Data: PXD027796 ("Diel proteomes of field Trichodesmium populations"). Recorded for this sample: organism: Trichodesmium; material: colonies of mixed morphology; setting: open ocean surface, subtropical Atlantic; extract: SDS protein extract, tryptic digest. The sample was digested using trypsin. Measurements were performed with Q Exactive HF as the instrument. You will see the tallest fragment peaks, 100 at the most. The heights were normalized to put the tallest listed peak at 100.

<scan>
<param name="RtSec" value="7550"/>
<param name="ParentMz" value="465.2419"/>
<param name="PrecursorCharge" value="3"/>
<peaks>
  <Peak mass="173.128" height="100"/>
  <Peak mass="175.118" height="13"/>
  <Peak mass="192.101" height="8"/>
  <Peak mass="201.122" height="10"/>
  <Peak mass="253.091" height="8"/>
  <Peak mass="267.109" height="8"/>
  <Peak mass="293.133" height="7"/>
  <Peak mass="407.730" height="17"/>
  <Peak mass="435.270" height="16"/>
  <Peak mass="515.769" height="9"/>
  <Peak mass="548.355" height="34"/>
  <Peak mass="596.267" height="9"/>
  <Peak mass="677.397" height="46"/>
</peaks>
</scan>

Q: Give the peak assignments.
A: {"175.118": "y(1) +R", "435.270": "y(3) +FL", "548.355": "y(4) +I", "677.397": "y(5) +E", "407.730": "y(6)^2 +H", "515.769": "y(8)^2 +TD", "201.122": "b(2) +SL", "173.128": "a(2)", "253.091": "internal-DH", "267.109": "internal-HE"}

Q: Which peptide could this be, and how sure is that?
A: SLYTDHEIFLR [0.99]